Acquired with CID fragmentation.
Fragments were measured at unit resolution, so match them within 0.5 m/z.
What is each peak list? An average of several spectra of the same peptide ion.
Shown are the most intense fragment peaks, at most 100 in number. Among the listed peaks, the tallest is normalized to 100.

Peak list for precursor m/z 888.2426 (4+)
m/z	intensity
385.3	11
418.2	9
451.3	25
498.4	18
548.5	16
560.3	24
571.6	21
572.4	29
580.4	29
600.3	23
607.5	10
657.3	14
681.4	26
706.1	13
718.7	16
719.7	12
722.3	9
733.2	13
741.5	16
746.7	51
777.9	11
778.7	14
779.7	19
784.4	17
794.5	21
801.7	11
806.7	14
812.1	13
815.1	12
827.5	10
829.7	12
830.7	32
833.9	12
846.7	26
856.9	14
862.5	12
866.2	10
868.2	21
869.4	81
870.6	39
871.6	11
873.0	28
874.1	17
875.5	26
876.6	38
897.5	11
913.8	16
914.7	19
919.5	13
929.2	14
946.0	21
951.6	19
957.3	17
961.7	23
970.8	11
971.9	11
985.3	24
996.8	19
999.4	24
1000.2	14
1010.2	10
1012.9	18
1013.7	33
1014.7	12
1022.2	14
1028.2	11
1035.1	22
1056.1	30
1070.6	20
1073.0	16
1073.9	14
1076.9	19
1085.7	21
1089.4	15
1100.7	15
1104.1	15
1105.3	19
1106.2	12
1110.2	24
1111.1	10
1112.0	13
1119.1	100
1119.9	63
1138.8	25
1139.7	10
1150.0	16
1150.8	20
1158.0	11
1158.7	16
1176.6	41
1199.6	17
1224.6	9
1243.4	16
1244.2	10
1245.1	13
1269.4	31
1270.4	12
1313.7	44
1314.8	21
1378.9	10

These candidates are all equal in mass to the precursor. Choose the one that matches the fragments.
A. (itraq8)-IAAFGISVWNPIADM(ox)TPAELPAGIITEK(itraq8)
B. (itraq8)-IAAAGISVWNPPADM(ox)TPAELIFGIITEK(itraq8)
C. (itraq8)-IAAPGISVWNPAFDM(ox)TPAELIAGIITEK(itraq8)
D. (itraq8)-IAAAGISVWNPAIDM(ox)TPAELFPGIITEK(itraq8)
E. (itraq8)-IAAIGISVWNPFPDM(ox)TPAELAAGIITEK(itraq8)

Answer: C ((itraq8)-IAAPGISVWNPAFDM(ox)TPAELIAGIITEK(itraq8)). Matched b and y ion counts: 8 for A, 12 for B, 20 for C, 7 for D and 8 for E.

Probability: 0.99
Fragment assignments: 1119.1: y18^2+, 1313.7: b10, 1176.6: y19^2+, 1013.7: b8, 830.7: y13^2+, 1269.4: y20^2+, 580.4: y2, 681.4: y3, 451.3: y1, 560.3: b3, 961.7: y15^2+, 1035.1: y16^2+, 946.0: b15^2+, 1314.8: b10 isotope, 794.5: y4, 1070.6: y17^2+, 1199.6: b9, 1014.7: b8 isotope, 1378.9: b24^2+, 827.5: b6